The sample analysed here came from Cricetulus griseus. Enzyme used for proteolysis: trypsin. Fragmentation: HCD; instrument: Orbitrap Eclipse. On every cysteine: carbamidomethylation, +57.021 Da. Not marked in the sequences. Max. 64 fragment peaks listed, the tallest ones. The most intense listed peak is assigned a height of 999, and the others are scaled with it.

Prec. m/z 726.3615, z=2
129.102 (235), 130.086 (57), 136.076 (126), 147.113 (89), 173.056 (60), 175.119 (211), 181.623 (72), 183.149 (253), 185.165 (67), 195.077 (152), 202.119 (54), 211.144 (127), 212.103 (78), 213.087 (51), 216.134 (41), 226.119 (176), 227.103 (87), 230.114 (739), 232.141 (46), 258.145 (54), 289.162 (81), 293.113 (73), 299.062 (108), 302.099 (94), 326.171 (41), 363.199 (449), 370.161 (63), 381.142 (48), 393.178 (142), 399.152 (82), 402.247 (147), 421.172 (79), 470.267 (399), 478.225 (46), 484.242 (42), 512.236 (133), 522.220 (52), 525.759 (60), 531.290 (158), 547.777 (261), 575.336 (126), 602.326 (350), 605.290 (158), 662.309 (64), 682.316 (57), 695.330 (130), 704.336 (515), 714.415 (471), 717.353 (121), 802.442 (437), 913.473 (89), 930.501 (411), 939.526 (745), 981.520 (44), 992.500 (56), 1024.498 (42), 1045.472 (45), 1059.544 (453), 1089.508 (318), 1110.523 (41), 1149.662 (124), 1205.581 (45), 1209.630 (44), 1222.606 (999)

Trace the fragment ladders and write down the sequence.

For precursor m/z 726.3615 and charge 2+: neutral mass 1450.708 Da.

y series, read from the C-terminus, starting from water plus a proton (19.018):
y1 175.119: +156.101 = R
y2 289.162: +114.043 = N
y3 402.247: +113.085 = L/I
y4 531.290: +129.043 = E
y5 602.326: +71.036 = A
y7 802.442: +200.116 = possibly L/I + S, or T + V
y8 930.501: +128.059 = Q
y9 1059.544: +129.043 = E
y10 1222.606: +163.062 = Y
How far from the last y ion to MH+? 229.11 = possibly Q + T

The b ladder begins at 1.007 (a proton) and is read from the N-terminus:
b2 230.114: +229.107 = possibly Q + T
b3 393.178: +163.064 = Y
b4 522.220: +129.042 = E

Putting the steps together: [229.107 Da]YEQ[200.116 Da]AELNR. This is not a full sequence. L is written for L/I.

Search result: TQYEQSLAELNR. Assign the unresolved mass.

229.107 Da is TQ, whose residues add up to 229.106.
200.116 Da is SL, whose residues add up to 200.116.
The whole peptide comes to 1450.705 Da, against 1450.708 measured.

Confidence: secure, 99%
Peak assignments: 136.08 is immonium Y; 175.12 is y1; 202.12 is a2; 212.10 is b2-H2O; 213.09 is b2-NH3; 230.11 is b2; 289.16 is y2; 293.11 is int(YE); 393.18 is b3; 402.25 is y3; 421.17 is int(QYE); 522.22 is b4; 531.29 is y4; 602.33 is y5; 717.35 is prec-H2O 2+; 802.44 is y7; 913.47 is y8-NH3; 930.50 is y8; 1059.54 is y9; 1205.58 is y10-NH3; 1222.61 is y10